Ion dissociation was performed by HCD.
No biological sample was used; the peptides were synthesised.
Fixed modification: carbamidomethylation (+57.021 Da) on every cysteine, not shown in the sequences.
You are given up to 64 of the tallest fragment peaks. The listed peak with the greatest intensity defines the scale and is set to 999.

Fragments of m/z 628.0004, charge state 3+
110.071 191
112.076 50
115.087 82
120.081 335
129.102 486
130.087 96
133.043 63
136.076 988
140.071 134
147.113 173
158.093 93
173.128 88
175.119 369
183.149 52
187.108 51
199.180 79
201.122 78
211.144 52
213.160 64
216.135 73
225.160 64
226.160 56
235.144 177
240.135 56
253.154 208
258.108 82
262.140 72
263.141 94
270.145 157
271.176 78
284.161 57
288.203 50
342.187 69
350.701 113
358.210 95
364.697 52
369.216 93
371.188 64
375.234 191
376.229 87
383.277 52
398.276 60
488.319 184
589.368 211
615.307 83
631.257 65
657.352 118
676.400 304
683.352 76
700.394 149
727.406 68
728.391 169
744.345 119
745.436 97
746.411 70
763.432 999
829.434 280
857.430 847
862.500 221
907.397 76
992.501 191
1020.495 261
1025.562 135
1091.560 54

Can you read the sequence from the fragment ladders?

Precursor m/z 628.0004, charge 3+, neutral mass 1880.979 Da.

y ladder, read from the C-terminal end, beginning with water plus a proton (19.018):
y1 175.119: +156.101 = R
y2 288.203: +113.084 = L/I
y3 375.234: +87.031 = S
y4 488.319: +113.085 = L/I
y5 589.368: +101.049 = T
y6 676.400: +87.032 = S
y7 763.432: +87.032 = S
y8 862.500: +99.068 = V
y9 1025.562: +163.062 = Y
What is left from the last y ion to MH+: 856.42 = an unread stretch

b series, N-terminal end first, starting from the mass of a proton (1.007):
b ion 383.277: +382.270 = an unread stretch
b ion 657.352: +274.075 = a mass that would fit C(+57.02) + N
b ion 728.391: +71.039 = A
b ion 857.430: +129.039 = E
b ion 1020.495: +163.065 = Y

What the steps support is [382.270][274.075]AEYVSSTLSLR; they leave the rest open. Any L could be I.

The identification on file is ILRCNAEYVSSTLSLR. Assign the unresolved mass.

382.270 Da is ILR, whose residues add up to 382.269.
274.075 Da is C(+57.02)N, whose residues add up to 274.074.
Whole peptide: calculated 1880.978 Da, measured 1880.979.

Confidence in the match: firm, 99%
Peak annotations: {"175.12": "y1", "288.20": "y2", "375.23": "y3", "488.32": "y4", "589.37": "y5", "676.40": "y6", "763.43": "y7", "862.50": "y8", "1025.56": "y9", "383.28": "b3", "657.35": "b5", "728.39": "b6", "364.70": "b6++", "857.43": "b7", "1020.50": "b8", "158.09": "y1-NH3", "271.18": "y2-NH3", "358.21": "y3-NH3", "746.41": "y7-NH3", "199.18": "a2", "700.39": "a6", "829.43": "a7", "992.50": "a8", "173.13": "int LS-CO", "187.11": "int VS", "201.12": "int LS", "235.14": "int YV-CO", "263.14": "int YV", "133.04": "imm C(cam)", "136.08": "imm Y"}